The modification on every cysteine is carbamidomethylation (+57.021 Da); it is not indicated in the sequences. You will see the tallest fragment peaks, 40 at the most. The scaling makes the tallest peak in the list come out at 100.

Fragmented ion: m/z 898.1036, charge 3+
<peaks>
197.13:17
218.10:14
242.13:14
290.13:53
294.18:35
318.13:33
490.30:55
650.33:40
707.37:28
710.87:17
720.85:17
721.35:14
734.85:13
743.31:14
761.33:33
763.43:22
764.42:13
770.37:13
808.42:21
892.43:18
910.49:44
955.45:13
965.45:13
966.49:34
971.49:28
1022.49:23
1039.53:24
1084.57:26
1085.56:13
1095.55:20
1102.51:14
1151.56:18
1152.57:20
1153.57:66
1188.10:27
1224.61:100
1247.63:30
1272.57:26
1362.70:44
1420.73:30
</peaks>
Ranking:
* WMADKEPDKGNPVANEFICPVFK: 0.99
Molecular formula: C122H182N30O35S2; Calculated mass: 2691.2825 Da; Error: +2.4 ppm; Matched intensity: 68%; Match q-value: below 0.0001; Observed mass: 2691.289 Da
Peak identities: y10 at 1224.61 | y9 at 1153.57 | y4 at 490.30 | a2 at 290.13 | y7 at 910.49 | y5 at 650.33 | y2 at 294.18 | y17²⁺ at 966.49 | b2 at 318.13 | b6 at 761.33 | y12 at 1420.73 | y21²⁺ at 1188.10 | b11 at 1272.57 | y8 at 1039.53 | y8-NH3 at 1022.49 | y20²⁺ at 1152.57 | p-NH3³⁺ at 892.43 | y3²⁺ at 197.13 | y12²⁺ at 710.87 | b6-H2O at 743.31 | b13²⁺ at 734.85 | b17²⁺ at 965.45 | b14²⁺ at 770.37
Further peaks fit a co-eluting peptide: YTGNLYLYTPYSVNK/2 at m/z 898.45, with y6 at 707.37 | y7 at 808.42 | y8 at 971.49 | y9 at 1084.57 | y10 at 1247.63

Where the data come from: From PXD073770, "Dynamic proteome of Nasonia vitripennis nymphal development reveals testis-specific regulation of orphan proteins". Species sampled: Nasonia vitripennis. Enzyme: trypsin. Run on Q Exactive HF.